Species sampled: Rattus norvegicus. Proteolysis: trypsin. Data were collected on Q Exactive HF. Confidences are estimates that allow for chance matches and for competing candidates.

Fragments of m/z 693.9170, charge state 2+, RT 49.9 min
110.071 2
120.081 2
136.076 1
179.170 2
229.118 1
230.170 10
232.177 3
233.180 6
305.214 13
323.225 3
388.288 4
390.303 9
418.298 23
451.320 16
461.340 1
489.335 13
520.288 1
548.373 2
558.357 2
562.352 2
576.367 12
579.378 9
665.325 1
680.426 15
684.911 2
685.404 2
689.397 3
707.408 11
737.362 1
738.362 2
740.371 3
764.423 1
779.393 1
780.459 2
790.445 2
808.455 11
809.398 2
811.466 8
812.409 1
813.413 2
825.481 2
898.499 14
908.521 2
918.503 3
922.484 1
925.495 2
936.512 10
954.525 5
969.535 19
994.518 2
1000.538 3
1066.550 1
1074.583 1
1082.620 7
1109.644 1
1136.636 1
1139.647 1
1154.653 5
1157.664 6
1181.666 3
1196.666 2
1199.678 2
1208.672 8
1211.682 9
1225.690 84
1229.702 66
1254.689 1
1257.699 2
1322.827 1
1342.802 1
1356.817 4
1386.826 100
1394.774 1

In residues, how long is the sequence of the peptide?
Peptide length = 7 residues.

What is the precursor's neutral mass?
1385.819 Da, from (m/z − 1.00728) × 2.

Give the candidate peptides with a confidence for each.
(+304.21)-LASMTQK(+304.21) (0.99)

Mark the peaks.
ion	m/z
whole tag	305.214
a1	390.303
b1	418.298
y1	451.320
a2	461.340
b2	489.335
a3	548.373
b3-H2O	558.357
y2-NH3	562.352
b3	576.367
y2	579.378
y3	680.426
p-H2O²⁺	684.911
p-NH3²⁺	685.404
b4-H2O	689.397
b4	707.408
a5	780.459
b5-H2O	790.445
b5	808.455
y4	811.466
y5	898.499
a6	908.521
b6-H2O	918.503
b6	936.512
y6	969.535
p	1386.826

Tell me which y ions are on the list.
y1, y2, y3, y4, y5 and y6.

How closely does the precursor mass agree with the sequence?
The calculated m/z equals 693.9172; accordingly, the error equals -0.2 ppm.